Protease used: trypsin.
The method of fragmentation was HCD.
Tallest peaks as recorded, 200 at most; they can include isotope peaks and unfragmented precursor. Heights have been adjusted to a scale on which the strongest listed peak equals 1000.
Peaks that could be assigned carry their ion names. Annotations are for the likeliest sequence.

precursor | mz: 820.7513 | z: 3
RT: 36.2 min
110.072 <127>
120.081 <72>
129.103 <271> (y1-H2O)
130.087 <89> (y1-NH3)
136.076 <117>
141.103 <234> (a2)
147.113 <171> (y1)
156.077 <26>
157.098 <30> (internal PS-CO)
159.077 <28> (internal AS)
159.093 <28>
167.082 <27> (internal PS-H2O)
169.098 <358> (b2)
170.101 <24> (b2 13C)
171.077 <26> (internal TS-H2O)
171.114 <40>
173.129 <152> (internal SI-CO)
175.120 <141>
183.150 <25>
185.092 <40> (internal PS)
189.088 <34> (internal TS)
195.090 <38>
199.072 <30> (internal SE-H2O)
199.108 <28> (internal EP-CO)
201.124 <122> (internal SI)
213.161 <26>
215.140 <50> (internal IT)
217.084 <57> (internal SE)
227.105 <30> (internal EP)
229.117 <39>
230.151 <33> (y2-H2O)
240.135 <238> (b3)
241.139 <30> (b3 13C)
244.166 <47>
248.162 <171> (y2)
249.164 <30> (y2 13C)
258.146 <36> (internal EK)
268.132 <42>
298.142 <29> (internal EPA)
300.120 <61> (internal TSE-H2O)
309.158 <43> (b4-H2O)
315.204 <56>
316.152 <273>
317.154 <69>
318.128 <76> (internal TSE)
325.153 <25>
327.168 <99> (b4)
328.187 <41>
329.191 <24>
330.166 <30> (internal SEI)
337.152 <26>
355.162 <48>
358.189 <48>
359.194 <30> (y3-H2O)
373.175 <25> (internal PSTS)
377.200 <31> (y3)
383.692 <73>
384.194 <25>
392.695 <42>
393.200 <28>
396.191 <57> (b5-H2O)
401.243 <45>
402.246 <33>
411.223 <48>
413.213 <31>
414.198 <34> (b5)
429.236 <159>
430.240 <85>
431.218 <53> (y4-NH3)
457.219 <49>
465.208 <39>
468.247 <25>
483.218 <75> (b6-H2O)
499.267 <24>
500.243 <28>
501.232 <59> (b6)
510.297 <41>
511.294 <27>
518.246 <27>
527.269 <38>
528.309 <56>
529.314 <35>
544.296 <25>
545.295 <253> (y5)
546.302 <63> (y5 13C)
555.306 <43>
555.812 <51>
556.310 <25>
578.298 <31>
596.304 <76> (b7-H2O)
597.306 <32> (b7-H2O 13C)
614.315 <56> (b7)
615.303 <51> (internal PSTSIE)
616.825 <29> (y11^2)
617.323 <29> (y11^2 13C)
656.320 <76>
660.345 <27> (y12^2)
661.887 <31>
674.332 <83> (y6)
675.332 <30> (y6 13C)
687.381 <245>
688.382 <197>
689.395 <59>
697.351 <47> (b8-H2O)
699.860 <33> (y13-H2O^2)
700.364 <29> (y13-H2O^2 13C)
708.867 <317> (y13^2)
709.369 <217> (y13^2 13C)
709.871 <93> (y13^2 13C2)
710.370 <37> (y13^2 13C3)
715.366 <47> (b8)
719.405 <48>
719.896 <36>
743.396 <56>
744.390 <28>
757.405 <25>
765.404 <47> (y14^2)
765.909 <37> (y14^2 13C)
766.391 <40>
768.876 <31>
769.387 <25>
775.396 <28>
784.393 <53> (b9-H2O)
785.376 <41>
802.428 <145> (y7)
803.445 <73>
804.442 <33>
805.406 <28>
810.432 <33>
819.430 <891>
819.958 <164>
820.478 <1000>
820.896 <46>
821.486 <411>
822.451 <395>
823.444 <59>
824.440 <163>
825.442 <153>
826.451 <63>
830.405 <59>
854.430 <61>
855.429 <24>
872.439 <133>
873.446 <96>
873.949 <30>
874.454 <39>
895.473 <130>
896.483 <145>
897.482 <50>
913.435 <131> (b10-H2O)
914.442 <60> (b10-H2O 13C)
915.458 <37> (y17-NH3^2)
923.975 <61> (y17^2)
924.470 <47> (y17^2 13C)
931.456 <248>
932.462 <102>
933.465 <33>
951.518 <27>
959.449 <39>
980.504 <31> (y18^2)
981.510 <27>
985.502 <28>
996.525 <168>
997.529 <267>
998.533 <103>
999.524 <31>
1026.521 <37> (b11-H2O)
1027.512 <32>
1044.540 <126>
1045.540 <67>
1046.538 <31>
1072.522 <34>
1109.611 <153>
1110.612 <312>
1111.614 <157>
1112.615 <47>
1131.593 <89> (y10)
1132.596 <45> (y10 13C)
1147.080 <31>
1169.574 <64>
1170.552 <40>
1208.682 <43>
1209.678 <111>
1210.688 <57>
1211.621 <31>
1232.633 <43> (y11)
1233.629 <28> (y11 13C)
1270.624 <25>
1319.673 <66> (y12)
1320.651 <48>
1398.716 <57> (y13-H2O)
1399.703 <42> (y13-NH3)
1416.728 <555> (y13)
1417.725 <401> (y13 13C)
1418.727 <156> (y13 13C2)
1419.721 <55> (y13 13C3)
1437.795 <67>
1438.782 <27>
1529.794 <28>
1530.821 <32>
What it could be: {"PAASSSITSEIPSTSIEKEPAETK": "low, 50%", "PAASSSITSEIPSTSLEKEPAETK": "low, 50%"}
These differ only by I and L, which have the same mass.
Observed mass: 2459.232 Da